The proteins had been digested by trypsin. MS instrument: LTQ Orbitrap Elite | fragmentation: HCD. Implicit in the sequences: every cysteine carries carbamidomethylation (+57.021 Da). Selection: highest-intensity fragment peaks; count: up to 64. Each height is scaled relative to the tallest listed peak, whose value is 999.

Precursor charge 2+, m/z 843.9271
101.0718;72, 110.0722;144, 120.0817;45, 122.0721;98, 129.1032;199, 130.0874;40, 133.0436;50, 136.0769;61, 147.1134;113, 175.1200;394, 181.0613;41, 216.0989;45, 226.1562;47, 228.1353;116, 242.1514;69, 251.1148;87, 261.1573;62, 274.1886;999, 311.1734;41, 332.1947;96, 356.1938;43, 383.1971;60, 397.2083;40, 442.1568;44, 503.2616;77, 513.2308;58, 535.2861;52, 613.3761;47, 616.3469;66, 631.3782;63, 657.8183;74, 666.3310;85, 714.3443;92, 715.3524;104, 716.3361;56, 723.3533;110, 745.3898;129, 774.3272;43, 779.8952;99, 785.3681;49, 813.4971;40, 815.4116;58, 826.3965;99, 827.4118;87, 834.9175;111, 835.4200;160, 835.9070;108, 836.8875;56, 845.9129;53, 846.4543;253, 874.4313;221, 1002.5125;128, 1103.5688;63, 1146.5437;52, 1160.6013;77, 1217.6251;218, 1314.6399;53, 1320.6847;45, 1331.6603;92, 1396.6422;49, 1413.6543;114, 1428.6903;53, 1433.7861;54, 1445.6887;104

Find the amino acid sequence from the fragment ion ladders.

The 2+ precursor ion, m/z 843.9271, has neutral mass 1685.840 Da.

y ions read from the C-terminal end; the starting point is water plus a proton (19.018):
y1 175.1200: +156.1022 = R
y2 274.1886: +99.0686 = V
y4 503.2616: +229.0730 = tentatively D + N, order unknown
y5 616.3469: +113.0853 = L/I
y6 745.3898: +129.0429 = E
y7 874.4313: +129.0415 = E
y8 1002.5125: +128.0812 = K
y9 1103.5688: +101.0563 = T
y10 1160.6013: +57.0325 = G
y11 1217.6251: +57.0238 = G
y12 1331.6603: +114.0352 = N
y13 1445.6887: +114.0284 = N
How far from the last y ion to MH+? 241.16 = tentatively L/I + Q, order unknown

b ladder (N-terminus first), start = proton (1.007):
b 242.1514: +241.1441 = tentatively L/I + Q, order unknown
b 356.1938: +114.0424 = N
b 1413.6543: +1057.4605 = residues left unassigned
Difference between MH+ less water and the last b ion: 255.18 = tentatively R + V, order unknown

Together the steps give <gap 241.1441>NNGGTKEEL<gap 229.0730>VR, with each open stretch written as its mass. Read L as L or I.

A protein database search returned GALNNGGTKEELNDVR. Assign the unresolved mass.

241.1441 Da is GAL, whose residues add up to 241.143.
229.0730 Da is ND, whose residues add up to 229.070.
Whole peptide: calculated 1685.833 Da, measured 1685.840.

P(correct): 99%
Fragment matches: [(274.1886, "y2"), (175.1200, "y1"), (874.4313, "y7"), (1217.6251, "y11"), (835.4200, "precursor-NH3^2"), (745.3898, "y6"), (1002.5125, "y8"), (228.1353, "int. LN"), (1413.6543, "b14"), (834.9175, "precursor-H2O^2"), (723.3533, "y13^2"), (1445.6887, "y13"), (779.8952, "y14^2"), (714.3443, "y13-H2O^2"), (1331.6603, "y12"), (666.3310, "y12^2"), (503.2616, "y4"), (1160.6013, "y10"), (657.8183, "y12-NH3^2"), (101.0718, "a2"), (242.1514, "b3"), (616.3469, "y5"), (1103.5688, "y9"), (815.4116, "y15^2"), (1314.6399, "y12-NH3"), (1428.6903, "y13-NH3"), (1396.6422, "b14-NH3"), (216.0989, "int. GGT"), (356.1938, "b4")]